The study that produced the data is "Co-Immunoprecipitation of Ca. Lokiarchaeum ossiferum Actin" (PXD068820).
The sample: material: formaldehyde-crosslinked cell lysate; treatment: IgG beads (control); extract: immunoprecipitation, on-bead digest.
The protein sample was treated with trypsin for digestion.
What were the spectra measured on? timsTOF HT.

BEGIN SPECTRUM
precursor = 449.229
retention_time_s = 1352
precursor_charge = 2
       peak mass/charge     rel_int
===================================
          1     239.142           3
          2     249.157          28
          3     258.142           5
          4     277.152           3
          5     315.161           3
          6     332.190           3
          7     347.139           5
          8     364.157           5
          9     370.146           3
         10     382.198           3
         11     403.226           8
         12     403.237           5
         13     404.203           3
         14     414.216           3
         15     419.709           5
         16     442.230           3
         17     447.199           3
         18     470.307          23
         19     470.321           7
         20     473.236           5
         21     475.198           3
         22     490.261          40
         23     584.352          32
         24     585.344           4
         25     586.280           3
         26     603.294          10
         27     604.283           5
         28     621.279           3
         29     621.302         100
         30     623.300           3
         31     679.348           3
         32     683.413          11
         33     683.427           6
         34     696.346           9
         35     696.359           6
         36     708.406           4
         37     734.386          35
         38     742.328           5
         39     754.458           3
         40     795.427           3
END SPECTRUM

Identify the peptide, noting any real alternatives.
YLMSAGQK [near certain, 99%]

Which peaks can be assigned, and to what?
[(621.302, "y6"), (490.261, "y5"), (734.386, "y7"), (249.157, "a2"), (603.294, "y6-H2O"), (403.226, "y4"), (258.142, "y2-NH3"), (473.236, "y5-NH3"), (347.139, "internal-MSAG"), (604.283, "y6-NH3"), (332.190, "y3"), (277.152, "b2"), (315.161, "y3-NH3")]